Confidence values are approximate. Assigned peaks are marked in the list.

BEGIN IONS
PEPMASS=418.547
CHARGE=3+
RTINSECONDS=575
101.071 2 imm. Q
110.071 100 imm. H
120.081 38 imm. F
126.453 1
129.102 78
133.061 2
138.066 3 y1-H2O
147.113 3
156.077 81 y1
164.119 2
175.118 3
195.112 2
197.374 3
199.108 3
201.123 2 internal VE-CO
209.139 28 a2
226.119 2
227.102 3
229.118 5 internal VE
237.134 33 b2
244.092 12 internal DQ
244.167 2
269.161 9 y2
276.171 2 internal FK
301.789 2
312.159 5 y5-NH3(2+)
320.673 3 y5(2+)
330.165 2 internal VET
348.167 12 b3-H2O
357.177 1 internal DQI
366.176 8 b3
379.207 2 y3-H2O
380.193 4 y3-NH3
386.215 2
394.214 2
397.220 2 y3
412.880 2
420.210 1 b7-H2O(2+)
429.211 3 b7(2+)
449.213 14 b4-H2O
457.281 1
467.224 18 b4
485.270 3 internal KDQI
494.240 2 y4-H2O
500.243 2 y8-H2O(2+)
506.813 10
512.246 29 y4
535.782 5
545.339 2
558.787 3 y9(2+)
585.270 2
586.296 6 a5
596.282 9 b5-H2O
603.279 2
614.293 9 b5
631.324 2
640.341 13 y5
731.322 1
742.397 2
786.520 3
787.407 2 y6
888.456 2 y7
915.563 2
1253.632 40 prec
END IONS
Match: HVETFKDQIH
Confidence: very high, 99%
Modifications: none
Formula: C56H84N16O17
Share of listed intensity explained: 78%
Bonds covered: 9 of 9
Source protein: Dienelactone hydrolase domain-containing protein (SMACR_05023, A0A8S9A2Q1)
Species: Sordaria macrospora
Measured neutral mass: 1252.619 Da
Cleavage: one end was not made by the enzyme
Stretches of unproven order: none

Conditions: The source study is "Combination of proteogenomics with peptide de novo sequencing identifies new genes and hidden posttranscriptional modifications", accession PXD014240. Organism of origin: Sordaria macrospora. Sample details: strain: R19027 (wild type); genotype: wild type; genome: PRJNA391581; material: mycelium; time: 7 days; medium: BMM liquid medium; method: trypsin digestion, pH 8. Cleavage enzyme: trypsin.